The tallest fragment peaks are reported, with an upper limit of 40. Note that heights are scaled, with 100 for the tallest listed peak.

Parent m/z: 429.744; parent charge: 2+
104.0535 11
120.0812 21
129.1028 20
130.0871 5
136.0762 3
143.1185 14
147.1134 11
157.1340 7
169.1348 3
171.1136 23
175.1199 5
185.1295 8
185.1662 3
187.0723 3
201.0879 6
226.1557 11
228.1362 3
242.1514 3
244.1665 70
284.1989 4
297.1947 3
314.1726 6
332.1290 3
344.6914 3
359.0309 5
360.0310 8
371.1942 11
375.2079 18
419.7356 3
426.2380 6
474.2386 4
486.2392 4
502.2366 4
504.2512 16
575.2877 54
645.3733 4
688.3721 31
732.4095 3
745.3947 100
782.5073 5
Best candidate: LGLAEMPK (prob. 0.99)
Elemental formula: C38H67N9O11S
Theoretical neutral mass: 857.4681 Da
Bond coverage: 7 of 7
Organism: Nitratidesulfovibrio vulgaris
Ions assigned: 147.1134 y1, 244.1665 y2, 375.2079 y3, 504.2512 y4, 575.2877 y5, 688.3721 y6, 344.6914 y6^2, 745.3947 y7, 171.1136 b2, 284.1989 b3, 129.1028 y1-H2O, 130.0871 y1-NH3, 226.1557 y2-H2O, 486.2392 y4-H2O, 143.1185 a2, 157.1340 internal LA-CO, 185.1295 internal LA, 201.0879 internal AE, 242.1514 internal GLA, 314.1726 internal LAE, 332.1290 internal AEM, 371.1942 internal GLAE, 104.0535 imm(M)

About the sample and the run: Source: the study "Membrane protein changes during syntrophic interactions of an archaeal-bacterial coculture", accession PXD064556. The study covers Nitratidesulfovibrio vulgaris str. Hildenborough and Methanococcus maripaludis S2. The sample: material: whole cells; medium: CCMA medium, anaerobic, 37 °C; time: stationary phase. Enzymatic digestion was performed using trypsin. Run on Orbitrap Exploris 480, fragmented with HCD.